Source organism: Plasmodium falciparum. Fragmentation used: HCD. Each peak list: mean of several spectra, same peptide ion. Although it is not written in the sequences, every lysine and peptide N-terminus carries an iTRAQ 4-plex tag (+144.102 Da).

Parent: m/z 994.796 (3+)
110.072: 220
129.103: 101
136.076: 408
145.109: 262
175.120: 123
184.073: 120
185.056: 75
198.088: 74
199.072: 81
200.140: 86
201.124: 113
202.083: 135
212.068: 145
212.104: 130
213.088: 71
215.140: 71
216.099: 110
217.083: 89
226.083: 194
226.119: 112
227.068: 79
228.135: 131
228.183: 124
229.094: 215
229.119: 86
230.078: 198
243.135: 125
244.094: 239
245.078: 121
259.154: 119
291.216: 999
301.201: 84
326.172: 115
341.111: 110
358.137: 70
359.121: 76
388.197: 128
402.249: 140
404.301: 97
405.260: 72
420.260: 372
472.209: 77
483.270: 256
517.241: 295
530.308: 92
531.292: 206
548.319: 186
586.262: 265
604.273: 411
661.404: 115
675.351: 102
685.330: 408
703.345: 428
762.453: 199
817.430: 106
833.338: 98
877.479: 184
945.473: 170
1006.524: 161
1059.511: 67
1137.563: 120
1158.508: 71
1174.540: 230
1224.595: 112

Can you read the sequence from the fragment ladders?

From precursor m/z 994.796 and charge 3+, the neutral mass comes to 2981.366 Da.

For the y series, read from the C-terminus and start from water plus a proton (19.018):
y1 291.216: +272.198 = K(+144.10)
y2 420.260: +129.044 = E
y3 548.319: +128.059 = Q
y4 661.404: +113.085 = L/I
y5 762.453: +101.049 = T
y6 877.479: +115.026 = D
y7 1006.524: +129.045 = E
y8 1137.563: +131.039 = M
y9 1224.595: +87.032 = S
Delta (MH+ - last y): 1757.78 = a gap, not read here

b series, read from the N-terminus, starting from a proton (1.007):
b1 259.154: +258.147 = N with the terminal +144.10
b2 388.197: +129.043 = E
b3 517.241: +129.044 = E
b4 604.273: +87.032 = S
b5 703.345: +99.072 = V
b7 945.473: +242.128 = maybe E + L/I; order not shown
b8 1059.511: +114.038 = N
b9 1174.540: +115.029 = D

Joining the ladders at b 1174.540 and y 1224.595: 584.25 = a gap, not read here

These steps get as far as NEESV[gap 242.128]ND[gap 584.25]SMEDTLQEK, leaving the gaps open. Any L could be I.

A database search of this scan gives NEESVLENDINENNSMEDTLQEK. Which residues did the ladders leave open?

- LE: calculated 242.127, observed 242.128
- INENN: calculated 584.255, observed 584.25
Whole peptide: calculated 2981.365 Da, measured 2981.366.

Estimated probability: 99%
Fragment ions: {"y1 +K": 291.216, "y2 +E": 420.260, "y3 +Q": 548.319, "y4 +L": 661.404, "y5 +T": 762.453, "y6 +D": 877.479, "y7 +E": 1006.524, "y8 +M": 1137.563, "y9 +S": 1224.595, "b1 +N": 259.154, "b2 +E": 388.197, "b3 +E": 517.241, "b4 +S": 604.273, "b5 +V": 703.345, "b7 +LE": 945.473, "b8 +N": 1059.511, "b9 +D": 1174.540, "y2-H2O": 402.249, "y3-H2O": 530.308, "y3-NH3": 531.292, "b4-H2O": 586.262, "b5-H2O": 685.330, "a5": 675.351, "internal NS-H2O": 184.073, "internal ES-H2O": 199.072, "internal IN-CO": 200.140, "internal DI-CO": 201.124, "internal NS": 202.083, "internal TL": 215.140, "internal EN-CO": 216.099, "internal ES": 217.083, "internal EN-H2O": 226.083, "internal ED-H2O": 227.068, "internal IN": 228.135, "internal NN": 229.094, "internal DI": 229.119, "internal ND": 230.078, "internal LE": 243.135, "internal EN": 244.094, "internal ED": 245.078, "internal END-H2O": 341.111, "internal NEN": 358.137, "internal END": 359.121, "internal LEND": 472.209, "intact tag": 145.109}